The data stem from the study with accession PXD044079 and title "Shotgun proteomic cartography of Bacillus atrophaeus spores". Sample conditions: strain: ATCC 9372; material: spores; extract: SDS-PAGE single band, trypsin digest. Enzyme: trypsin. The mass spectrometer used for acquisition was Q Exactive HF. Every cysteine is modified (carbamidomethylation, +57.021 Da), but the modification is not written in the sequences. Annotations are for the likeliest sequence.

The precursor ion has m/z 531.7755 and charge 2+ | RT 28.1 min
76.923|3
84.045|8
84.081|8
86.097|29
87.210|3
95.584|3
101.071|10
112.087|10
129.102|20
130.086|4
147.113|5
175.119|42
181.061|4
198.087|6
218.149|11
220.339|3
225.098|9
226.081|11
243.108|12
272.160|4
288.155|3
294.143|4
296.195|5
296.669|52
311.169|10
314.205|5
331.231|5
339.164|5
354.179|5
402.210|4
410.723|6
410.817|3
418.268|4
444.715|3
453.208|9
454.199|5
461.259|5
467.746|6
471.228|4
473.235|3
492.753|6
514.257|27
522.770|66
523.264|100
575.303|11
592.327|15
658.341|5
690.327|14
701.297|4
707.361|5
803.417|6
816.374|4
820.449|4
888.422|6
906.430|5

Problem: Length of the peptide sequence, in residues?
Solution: Residues: 8.

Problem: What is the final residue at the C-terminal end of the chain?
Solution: Arginine [R].

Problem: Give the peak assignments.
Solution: 84.045 = immonium Q-NH3; 86.097 = immonium L/I; 101.071 = a1; 112.087 = immonium R-NH3; 175.119 = y1; 225.098 = b2-H2O; 226.081 = b2-NH3; 243.108 = b2; 288.155 = y4-NH3 2+; 296.669 = y4 2+; 339.164 = b3-NH3; 354.179 = y5 2+; 402.210 = y6-NH3 2+; 410.723 = y6 2+; 444.715 = b7 2+; 453.208 = b4-H2O; 454.199 = b4-NH3; 461.259 = y3-NH3; 467.746 = y7 2+; 471.228 = b4; 522.770 = p-H2O 2+; 523.264 = p-NH3 2+; 575.303 = y4-NH3; 592.327 = y4; 690.327 = y5-NH3; 707.361 = y5; 803.417 = y6-NH3; 820.449 = y6; 888.422 = b7

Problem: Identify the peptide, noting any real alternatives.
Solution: QNIDNFRR
Certainty: secure, 99%
Close rivals: none

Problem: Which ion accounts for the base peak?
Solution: At m/z 523.264 the ion is p-NH3 2+, which denotes the whole peptide after loss of ammonia.

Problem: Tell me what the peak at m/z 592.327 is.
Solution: The signal at m/z 592.327 is annotated y4: the last 4 residues (NFRR), charge 1+.